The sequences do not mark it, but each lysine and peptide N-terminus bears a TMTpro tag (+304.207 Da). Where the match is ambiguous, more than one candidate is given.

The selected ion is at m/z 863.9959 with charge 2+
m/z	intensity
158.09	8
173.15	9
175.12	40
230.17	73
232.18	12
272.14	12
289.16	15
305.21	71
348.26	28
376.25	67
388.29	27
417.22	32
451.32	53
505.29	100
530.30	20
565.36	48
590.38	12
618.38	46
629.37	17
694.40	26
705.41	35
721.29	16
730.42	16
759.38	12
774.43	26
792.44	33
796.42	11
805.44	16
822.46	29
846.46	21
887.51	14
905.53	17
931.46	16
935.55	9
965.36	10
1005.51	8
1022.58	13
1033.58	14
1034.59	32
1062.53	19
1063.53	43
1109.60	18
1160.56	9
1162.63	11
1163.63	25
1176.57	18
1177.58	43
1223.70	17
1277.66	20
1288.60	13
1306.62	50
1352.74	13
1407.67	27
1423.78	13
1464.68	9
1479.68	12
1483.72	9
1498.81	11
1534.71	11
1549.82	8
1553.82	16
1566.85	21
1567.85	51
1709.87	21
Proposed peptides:
1) AEISSIQENK (prob. 0.99)
Modified residues: only the fixed ones | Elemental formula: C62[13C]14H129N15[15N]4O25 | Intensity explained: 44% | Backbone bonds with an ion: 9 of 9 | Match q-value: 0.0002 | Organism: Mus musculus
What each peak is:
305.21,intact tag
348.26,a1
376.25,b1
451.32,y1
505.29,b2
565.36,y2
590.38,a3
618.38,b3
694.40,y3
705.41,b4
774.43,b5-H2O
792.44,b5
805.44,y4-NH3
822.46,y4
887.51,b6-H2O
905.53,b6
935.55,y5
1022.58,y6
1033.58,b7
1109.60,y7
1162.63,b8

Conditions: Derived from Mus musculus. Experimental condition: strain: C57BL/6J; genotype: wild type; mixed in run: ages 6, 15, 24 and 30 months. Proteolysis: trypsin. The measurements were made on Orbitrap Fusion Lumos.